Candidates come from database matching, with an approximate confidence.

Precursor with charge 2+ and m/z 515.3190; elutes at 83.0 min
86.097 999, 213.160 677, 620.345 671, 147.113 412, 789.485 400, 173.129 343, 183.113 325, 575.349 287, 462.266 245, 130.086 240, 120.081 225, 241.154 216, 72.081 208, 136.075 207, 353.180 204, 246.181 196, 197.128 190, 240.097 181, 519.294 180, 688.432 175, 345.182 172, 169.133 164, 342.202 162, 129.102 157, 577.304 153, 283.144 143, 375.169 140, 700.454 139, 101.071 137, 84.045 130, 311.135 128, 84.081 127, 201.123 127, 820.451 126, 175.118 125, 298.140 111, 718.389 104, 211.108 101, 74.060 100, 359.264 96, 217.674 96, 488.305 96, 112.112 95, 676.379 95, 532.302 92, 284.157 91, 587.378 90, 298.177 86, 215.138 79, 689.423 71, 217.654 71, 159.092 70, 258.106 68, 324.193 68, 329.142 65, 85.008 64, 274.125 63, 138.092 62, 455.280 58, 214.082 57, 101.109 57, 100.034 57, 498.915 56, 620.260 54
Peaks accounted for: 175.118 (y1), 462.266 (y4), 575.349 (y5), 688.432 (y6), 789.485 (y7), 241.154 (b2), 342.202 (b3), 455.280 (b4), 324.193 (b3-H2O), 213.160 (a2), 72.081 (imm. V), 74.060 (imm. T), 86.097 (imm. L/I)
Call: [+26.0157]-TLTLLSVTR [75%]
Precursor neutral mass: 1028.623 Da

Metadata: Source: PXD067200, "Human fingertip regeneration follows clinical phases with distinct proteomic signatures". Derived from Homo sapiens. Recorded for this sample: material: wound fluid; clinical group: fingertip amputation wound; treatment: silicone finger cap. The enzyme used for digestion was trypsin. The mass spectrometer used for acquisition was Q Exactive HF.